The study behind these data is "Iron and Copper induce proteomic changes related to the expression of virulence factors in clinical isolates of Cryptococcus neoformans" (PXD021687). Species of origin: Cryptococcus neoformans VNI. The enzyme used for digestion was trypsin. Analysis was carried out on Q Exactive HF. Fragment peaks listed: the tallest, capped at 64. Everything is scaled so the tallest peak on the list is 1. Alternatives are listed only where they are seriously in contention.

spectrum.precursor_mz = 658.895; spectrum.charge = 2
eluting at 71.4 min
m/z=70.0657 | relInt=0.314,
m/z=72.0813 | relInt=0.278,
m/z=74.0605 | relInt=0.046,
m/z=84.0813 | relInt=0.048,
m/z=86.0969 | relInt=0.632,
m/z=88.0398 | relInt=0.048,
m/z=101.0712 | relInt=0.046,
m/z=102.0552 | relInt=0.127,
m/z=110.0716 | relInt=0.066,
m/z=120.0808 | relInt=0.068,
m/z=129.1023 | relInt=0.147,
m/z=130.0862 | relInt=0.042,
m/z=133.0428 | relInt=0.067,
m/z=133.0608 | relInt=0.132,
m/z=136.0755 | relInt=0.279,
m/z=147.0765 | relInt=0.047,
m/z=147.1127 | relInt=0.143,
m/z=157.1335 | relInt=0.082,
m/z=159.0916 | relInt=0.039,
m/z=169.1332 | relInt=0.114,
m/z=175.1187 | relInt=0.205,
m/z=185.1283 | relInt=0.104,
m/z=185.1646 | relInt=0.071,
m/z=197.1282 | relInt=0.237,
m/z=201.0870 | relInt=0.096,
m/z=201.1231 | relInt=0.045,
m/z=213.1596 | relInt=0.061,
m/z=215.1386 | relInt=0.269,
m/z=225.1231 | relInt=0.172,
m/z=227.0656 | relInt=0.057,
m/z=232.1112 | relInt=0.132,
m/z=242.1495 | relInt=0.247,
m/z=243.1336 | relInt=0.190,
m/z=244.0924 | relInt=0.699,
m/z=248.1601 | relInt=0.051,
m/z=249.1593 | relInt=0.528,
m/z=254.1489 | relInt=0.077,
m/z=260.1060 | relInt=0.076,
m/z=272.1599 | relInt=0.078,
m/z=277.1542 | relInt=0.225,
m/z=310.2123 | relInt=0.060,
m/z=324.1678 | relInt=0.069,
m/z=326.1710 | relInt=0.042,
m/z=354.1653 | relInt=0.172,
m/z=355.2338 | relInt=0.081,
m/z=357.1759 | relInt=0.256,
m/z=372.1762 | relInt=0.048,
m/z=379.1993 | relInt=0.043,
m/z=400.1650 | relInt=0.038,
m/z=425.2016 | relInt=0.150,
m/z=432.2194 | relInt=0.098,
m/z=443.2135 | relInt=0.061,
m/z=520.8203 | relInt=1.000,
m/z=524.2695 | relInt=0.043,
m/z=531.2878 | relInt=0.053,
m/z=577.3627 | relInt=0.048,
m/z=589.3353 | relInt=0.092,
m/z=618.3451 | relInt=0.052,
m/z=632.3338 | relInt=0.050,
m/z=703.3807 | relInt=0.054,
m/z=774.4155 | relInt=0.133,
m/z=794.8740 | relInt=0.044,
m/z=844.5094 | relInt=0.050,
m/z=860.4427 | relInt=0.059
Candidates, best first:
1. YLPVLIDKVEK (prob. 99%)
Modifications: none; Chemical formula: C63H105N13O17; Explained intensity: 44%; Backbone bonds with an ion: 5 of 10; Source protein: assimilatory sulfite reductase (NADPH) (CNAG_05070, J9VNZ3); Organism: Cryptococcus neoformans; Measured neutral mass: 1315.775 Da; Residues the ladder does not order: P3-V4, D7-E10
Fragment annotation: 147.11 = y1 | 618.35 = y5 | 844.51 = y7 | 520.82 = y9++ | 577.36 = y10++ | 277.15 = b2 | 129.10 = y1-H2O | 130.09 = y1-NH3 | 249.16 = a2 | 310.21 = int. LPV | 70.07 = imm P | 72.08 = imm V | 84.08 = imm K-NH3 | 86.10 = imm L/I | 88.04 = imm D | 102.06 = imm E | 136.08 = imm Y
Apparently also in the isolation window: ELEAVANPIMTK/2 at m/z 658.35, with 243.13 = b2 | 248.16 = y2 | 372.18 = b3 | 379.20 = y3 | 443.21 = b4 | 589.34 = y5 | 703.38 = y6 | 774.42 = y7